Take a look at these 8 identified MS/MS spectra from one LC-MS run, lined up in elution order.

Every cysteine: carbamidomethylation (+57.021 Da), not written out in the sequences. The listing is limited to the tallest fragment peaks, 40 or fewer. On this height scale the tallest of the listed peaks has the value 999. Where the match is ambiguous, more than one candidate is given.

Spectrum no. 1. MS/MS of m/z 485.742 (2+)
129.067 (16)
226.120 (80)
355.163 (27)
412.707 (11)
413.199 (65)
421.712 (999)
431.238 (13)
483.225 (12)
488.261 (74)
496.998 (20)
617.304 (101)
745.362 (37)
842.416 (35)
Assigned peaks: y4 (431.238), y5 (488.261), y6 (617.304), y7 (745.362), y8 (842.416), y8²⁺ (421.712), b2 (129.067), b3 (226.120), b5 (483.225), y8-H2O²⁺ (412.707), y8-NH3²⁺ (413.199), int. PQE (355.163)
Best match: GAPQEGGAQR, 99%
Modified residues: none
Intensity explained: 99%
Species: Homo sapiens

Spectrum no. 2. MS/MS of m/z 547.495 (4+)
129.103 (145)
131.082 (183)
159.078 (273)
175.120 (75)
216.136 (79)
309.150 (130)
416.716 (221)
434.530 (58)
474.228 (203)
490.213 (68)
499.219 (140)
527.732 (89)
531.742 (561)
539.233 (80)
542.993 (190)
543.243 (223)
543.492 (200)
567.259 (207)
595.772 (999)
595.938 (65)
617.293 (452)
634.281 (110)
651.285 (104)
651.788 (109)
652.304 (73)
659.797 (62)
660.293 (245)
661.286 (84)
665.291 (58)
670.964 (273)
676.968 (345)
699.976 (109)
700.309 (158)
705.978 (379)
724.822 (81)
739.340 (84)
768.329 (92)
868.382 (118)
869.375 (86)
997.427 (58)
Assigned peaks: y1 (175.120), y5 (617.293), y5²⁺ (309.150), y7²⁺ (416.716), y8²⁺ (474.228), y9²⁺ (531.742), y10²⁺ (567.259), y11²⁺ (595.772), y12²⁺ (660.293), y13²⁺ (724.822), y14²⁺ (768.329), y16³⁺ (595.938), y17³⁺ (634.281), y18³⁺ (676.968), y19³⁺ (705.978), b2 (159.078), b6 (652.304), b7 (739.340), b8 (868.382), b9 (997.427), b9²⁺ (499.219), b10²⁺ (527.732), y12-H2O²⁺ (651.285), b9-H2O²⁺ (490.213), a2 (131.082), p-H2O⁴⁺ (542.993), p-NH3⁴⁺ (543.243), int. SK (216.136), p-NH3⁴⁺+i (543.492), y12-H2O²⁺+i (651.788)
Best match: ASQDHLSEQ[+0.9840]GADDSKPETDR, 99%
Modified residues: deamidation on Q9
Intensity explained: 85%
Species: Homo sapiens

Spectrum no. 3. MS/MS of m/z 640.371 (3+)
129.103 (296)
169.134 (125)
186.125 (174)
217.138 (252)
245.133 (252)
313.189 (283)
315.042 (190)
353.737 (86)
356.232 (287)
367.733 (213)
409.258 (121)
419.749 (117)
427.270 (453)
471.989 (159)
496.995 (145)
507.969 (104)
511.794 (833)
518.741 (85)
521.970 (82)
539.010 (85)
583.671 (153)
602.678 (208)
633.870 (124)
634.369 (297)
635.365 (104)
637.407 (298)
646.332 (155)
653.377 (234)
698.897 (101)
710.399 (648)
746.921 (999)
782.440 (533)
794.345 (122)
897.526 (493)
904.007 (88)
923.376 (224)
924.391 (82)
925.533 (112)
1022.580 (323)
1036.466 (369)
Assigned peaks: y6 (653.377), y7 (710.399), y8²⁺ (419.749), y9 (925.533), y10 (1022.580), y10²⁺ (511.794), y14²⁺ (746.921), y15²⁺ (782.440), y17³⁺ (583.671), y18³⁺ (602.678), b4 (356.232), b5 (427.270), b7 (637.407), b8²⁺ (367.733), b9 (897.526), b13²⁺ (633.870), b5-H2O (409.258), p-H2O³⁺ (634.369), int. GK (186.125), int. PSK (313.189)
Best match: LGGKAPLPYPSKGPGNIPR, 99%
Modified residues: none
Intensity explained: 69%
Species: Homo sapiens

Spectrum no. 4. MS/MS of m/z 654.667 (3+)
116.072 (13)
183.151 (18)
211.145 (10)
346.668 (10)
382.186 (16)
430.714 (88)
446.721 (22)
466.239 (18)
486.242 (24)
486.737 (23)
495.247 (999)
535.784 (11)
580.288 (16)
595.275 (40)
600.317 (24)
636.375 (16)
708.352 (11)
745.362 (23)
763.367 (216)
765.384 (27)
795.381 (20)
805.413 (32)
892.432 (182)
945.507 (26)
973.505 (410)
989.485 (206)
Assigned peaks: y4 (466.239), y5 (580.288), y6 (708.352), y7 (795.381), y8 (892.432), y8²⁺ (446.721), y9 (989.485), y9²⁺ (495.247), y11²⁺ (600.317), b5 (595.275), b6²⁺ (346.668), b7 (763.367), b7²⁺ (382.186), b8²⁺ (430.714), b9 (973.505), b10²⁺ (535.784), y9-H2O²⁺ (486.242), y9-NH3²⁺ (486.737), b7-H2O (745.362), a9 (945.507), int. PL-CO (183.151), int. PL (211.145)
Best match: [-17.0265]-QPEKEPAPLPPSQNSFGR, 99%
Modified residues: cyclisation to pyroglutamate on the N-terminus
Intensity explained: 96%
Species: Homo sapiens

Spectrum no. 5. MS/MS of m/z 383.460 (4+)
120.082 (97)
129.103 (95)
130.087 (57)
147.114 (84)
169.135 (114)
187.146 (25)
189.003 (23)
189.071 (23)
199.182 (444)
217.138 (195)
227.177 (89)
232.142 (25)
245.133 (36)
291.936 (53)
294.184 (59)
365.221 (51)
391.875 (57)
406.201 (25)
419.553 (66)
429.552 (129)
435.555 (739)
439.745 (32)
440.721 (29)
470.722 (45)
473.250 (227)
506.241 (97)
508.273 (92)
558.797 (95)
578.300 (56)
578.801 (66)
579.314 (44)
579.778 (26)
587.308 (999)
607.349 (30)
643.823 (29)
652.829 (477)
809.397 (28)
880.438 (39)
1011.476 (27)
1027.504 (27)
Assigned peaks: y1 (147.114), y2 (294.184), y3 (365.221), y5 (607.349), y7²⁺ (439.745), y8²⁺ (508.273), y9²⁺ (558.797), y10²⁺ (587.308), y10³⁺ (391.875), y11²⁺ (652.829), y11³⁺ (435.555), y12³⁺ (473.250), b2 (227.177), y1-H2O (129.103), y1-NH3 (130.087), y10-H2O²⁺ (578.300), y11-H2O²⁺ (643.823), a2 (199.182), int. MG (189.071), int. IM-CO (217.138), int. IM (245.133), F immonium (120.082), y10-H2O²⁺+i (578.801)
Best match: LIMGTHRDLEAFK, 99%
Modified residues: none
Intensity explained: 83%
Species: Homo sapiens

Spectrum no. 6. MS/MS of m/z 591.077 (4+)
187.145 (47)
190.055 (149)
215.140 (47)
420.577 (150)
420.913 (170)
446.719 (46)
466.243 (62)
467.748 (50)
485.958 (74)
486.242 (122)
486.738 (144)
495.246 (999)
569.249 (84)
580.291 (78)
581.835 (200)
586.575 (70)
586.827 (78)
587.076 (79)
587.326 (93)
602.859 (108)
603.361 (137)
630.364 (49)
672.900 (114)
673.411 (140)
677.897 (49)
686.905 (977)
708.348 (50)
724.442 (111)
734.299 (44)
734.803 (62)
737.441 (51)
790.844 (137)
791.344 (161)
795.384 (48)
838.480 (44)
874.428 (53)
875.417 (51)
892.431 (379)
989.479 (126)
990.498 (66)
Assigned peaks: y4 (466.243), y5 (580.291), y6 (708.348), y7 (795.384), y8 (892.431), y8²⁺ (446.719), y9 (989.479), y9²⁺ (495.246), b6 (737.441), b10²⁺ (581.835), b11²⁺ (630.364), b11³⁺ (420.577), b12²⁺ (686.905), y8-H2O (874.428), y9-H2O²⁺ (486.242), y9-NH3²⁺ (486.738), b12-H2O²⁺ (677.897), p-H2O⁴⁺ (586.575), b11³⁺+i (420.913), p-H2O⁴⁺+i (586.827), p-H2O⁴⁺+2i (587.076), p-H2O⁴⁺+3i (587.326)
Best match: LLRQPEKEPAPLPPSQNSFGR, 90%
Modified residues: none
Intensity explained: 71%
Species: Homo sapiens

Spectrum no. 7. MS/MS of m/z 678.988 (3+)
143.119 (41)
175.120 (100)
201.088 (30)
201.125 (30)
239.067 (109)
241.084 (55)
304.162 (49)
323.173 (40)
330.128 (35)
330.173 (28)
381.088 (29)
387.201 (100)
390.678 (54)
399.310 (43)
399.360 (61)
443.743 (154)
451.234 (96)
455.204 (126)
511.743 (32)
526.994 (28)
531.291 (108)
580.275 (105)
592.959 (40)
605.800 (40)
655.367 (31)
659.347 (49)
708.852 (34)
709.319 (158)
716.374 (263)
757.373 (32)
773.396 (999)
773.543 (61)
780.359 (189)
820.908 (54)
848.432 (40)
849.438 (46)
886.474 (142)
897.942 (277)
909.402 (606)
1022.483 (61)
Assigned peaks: y1 (175.120), y2 (304.162), y4 (531.291), y5 (659.347), y6 (716.374), y7 (773.396), y7²⁺ (387.201), y8 (886.474), y8²⁺ (443.743), y15²⁺ (820.908), y17²⁺ (897.942), b2 (241.084), int. EA (201.088), int. PGPA (323.173), int. PGPAQ (451.234), int. PGPAQE (580.275)
Best match: [-17.0265]-QEPGPAQEEAELGGQNLER, 99%
Modified residues: cyclisation to pyroglutamate on the N-terminus
Intensity explained: 57%
Species: Homo sapiens

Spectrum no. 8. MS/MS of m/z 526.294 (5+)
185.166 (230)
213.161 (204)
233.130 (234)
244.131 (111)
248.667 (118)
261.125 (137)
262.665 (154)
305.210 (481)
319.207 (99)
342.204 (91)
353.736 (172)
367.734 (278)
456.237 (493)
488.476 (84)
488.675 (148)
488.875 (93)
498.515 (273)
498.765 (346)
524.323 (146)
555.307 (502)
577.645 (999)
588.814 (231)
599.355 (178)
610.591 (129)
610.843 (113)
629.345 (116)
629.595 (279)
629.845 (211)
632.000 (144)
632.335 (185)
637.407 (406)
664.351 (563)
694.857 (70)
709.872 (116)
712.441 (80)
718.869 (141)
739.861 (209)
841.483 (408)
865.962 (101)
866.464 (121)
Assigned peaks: y4 (555.307), y13²⁺ (709.872), y16²⁺ (865.962), y16³⁺ (577.645), y17³⁺ (632.000), y18³⁺ (664.351), b6 (524.323), b6²⁺ (262.665), b7 (637.407), b7²⁺ (319.207), b8²⁺ (367.734), y17³⁺+i (632.335), y16²⁺+i (866.464)
Best match: LGGKAPLPYPSKGPGNIPRGDPPWR, 90%
Modified residues: none
Intensity explained: 41%
Species: Homo sapiens

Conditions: The sample material stems from Homo sapiens. Proteolytic enzyme: trypsin. The method of fragmentation was HCD.